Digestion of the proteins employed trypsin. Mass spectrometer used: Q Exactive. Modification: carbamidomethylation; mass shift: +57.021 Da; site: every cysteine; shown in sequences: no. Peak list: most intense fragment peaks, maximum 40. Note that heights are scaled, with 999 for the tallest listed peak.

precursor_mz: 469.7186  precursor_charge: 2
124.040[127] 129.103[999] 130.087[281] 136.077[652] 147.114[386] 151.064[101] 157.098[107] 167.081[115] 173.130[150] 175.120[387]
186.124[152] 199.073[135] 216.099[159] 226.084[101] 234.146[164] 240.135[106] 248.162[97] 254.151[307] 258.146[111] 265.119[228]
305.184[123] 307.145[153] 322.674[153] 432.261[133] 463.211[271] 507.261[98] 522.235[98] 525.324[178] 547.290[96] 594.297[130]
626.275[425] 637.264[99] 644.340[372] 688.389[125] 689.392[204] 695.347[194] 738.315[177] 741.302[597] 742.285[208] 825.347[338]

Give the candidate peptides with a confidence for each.
NETSAMASK [firm, 99%]

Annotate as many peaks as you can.
y1-H2O = 129.103, y1-NH3 = 130.087, y1 = 147.114, a2 = 216.099, b2-H2O = 226.084, y2 = 234.146, y3 = 305.184, y5 = 507.261, y6 = 594.297, y7 = 695.347

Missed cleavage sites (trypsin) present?
The peptide contains none.

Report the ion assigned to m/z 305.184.
m/z 305.184 is y3: the last 3 residues (ASK), charge 1+.